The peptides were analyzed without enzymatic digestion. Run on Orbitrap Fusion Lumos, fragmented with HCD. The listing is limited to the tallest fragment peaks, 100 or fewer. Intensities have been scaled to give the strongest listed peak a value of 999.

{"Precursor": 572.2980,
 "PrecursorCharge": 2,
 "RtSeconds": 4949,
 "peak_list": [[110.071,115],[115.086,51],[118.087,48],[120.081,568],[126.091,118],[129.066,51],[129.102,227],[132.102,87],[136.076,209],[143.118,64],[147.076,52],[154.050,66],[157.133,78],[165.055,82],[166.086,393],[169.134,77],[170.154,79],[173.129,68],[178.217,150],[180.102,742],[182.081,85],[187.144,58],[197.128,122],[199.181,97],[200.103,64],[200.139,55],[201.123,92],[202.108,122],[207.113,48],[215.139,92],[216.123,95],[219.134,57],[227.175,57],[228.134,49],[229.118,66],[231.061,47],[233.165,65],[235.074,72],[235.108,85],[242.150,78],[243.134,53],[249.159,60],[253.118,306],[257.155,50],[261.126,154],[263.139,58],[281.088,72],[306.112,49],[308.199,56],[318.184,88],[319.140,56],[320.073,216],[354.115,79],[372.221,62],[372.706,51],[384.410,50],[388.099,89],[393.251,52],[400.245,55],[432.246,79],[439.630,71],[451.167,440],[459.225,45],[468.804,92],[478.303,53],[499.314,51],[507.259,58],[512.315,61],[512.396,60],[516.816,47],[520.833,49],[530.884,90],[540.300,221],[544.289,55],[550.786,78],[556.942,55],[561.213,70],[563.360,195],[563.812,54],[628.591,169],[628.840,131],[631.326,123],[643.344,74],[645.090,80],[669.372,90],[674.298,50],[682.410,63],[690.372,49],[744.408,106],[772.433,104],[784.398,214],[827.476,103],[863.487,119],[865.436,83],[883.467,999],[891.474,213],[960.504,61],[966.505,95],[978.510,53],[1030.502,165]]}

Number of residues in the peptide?
9 residues long.

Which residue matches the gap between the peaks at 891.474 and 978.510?
A gap of 87.036 fits serine (S), residue mass 87.032.

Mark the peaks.
120.081 [Imm-F]; 166.086 [y1]; 197.128 [b2-CH4SO]; 235.108 [y2-H2O]; 253.118 [y2]; 261.126 [b2]; 372.706 [b6++]; 540.300 [parent-CH4SO++]; 631.326 [b5]; 669.372 [y5]; 744.408 [b6]; 784.398 [y6]; 827.476 [b7-CH4SO]; 883.467 [y7]; 891.474 [b7]; 960.504 [b8-H2O]; 966.505 [y8-CH4SO]; 978.510 [b8]; 1030.502 [y8]

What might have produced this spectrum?
- LM[Oxidation]VDRIFSF 99%

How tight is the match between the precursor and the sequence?
Expected m/z 572.2970; deviation +1.8 ppm.

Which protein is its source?
Complement C2 (C2, P06681), residues 279 to 287.

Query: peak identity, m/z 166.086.
The signal at m/z 166.086 is annotated y1: the last residue (F), charge 1+.